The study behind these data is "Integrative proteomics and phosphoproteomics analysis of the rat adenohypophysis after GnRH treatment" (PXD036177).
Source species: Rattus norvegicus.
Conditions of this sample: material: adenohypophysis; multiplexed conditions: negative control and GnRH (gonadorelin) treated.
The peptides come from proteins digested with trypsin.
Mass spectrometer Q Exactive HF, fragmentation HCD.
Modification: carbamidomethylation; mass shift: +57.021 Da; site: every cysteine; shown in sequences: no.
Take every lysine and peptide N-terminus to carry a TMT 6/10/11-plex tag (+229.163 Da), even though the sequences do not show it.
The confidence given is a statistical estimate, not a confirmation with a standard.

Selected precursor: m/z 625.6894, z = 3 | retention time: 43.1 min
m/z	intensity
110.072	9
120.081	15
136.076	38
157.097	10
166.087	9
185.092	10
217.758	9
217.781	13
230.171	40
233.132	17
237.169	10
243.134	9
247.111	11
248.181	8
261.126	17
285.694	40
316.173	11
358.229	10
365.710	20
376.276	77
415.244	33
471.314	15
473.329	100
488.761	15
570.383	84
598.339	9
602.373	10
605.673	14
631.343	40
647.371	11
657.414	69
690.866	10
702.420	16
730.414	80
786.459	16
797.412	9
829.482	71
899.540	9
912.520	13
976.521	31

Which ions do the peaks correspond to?
376.276 is y1 +K; 473.329 is y2 +P; 237.169 is y2++; 570.383 is y3 +P; 285.694 is y3++; 657.414 is y4 +S; 786.459 is y5 +E; 899.540 is y6 +L; 358.229 is b1 +Q; 471.314 is b2 +I; 631.343 is b3 +C; 730.414 is b4 +V; 829.482 is b5 +V; 976.521 is b6 +M[+15.9949]; 912.520 is b6-CH4SO; 702.420 is a4; 157.097 is int. SP-CO; 185.092 is int. SP; 233.132 is int. M[+15.9949]L-CO; 243.134 is int. LE; 247.111 is int. VM[+15.9949]; 261.126 is int. M[+15.9949]L; 230.171 is cleaved tag

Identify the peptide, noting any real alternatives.
QICVVM[+15.9949]LESPPK
Reliability: 99%